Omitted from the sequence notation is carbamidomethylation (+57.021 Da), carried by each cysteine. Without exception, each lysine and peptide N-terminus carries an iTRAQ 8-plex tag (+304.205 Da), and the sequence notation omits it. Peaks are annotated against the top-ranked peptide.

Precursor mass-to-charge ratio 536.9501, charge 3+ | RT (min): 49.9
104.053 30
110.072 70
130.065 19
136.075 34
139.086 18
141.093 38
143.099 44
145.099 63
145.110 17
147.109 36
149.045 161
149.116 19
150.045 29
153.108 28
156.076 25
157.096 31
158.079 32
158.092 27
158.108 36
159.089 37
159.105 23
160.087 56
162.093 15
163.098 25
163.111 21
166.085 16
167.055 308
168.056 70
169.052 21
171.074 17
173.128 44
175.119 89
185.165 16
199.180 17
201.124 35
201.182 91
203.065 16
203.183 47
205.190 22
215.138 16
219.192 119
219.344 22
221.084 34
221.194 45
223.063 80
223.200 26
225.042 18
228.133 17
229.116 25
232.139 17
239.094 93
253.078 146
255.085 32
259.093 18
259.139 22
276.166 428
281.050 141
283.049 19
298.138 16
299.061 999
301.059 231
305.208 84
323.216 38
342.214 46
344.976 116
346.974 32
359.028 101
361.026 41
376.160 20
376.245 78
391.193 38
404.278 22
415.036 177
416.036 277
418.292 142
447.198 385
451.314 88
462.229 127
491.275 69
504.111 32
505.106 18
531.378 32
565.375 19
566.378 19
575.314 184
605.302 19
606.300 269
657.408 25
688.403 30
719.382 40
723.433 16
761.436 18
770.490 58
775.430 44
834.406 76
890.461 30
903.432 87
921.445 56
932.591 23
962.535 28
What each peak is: 175.12 is y1 | 276.17 is y2 | 391.19 is y3 | 462.23 is y4 | 575.31 is y5 | 688.40 is y6 | 775.43 is y7 | 890.46 is y8 | 376.25 is b1 | 491.28 is b2 | 606.30 is b3 | 719.38 is b4 | 834.41 is b5 | 921.45 is b6 | 158.09 is y1-17 | 259.14 is y2-17 | 903.43 is b6-18
Possible identities:
- ADDLDSLLADTR (confidence 99%)
PTMs: only the fixed ones | Formula: C60[13C]7H113N18[15N]O26 | Calculated monoisotopic mass: 1607.8309 Da | Error: -1.5 ppm | Bonds covered: 11 of 11 | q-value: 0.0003 | Precursor neutral mass: 1607.828 Da | Order taken from the database: none

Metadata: The material is from Penaeus vannamei. Sample details: material: hepatopancreas; treatment: white spot syndrome virus infection; time: 12 h post infection. Proteins were digested with trypsin. Mass spectrometer used: Q Exactive HF.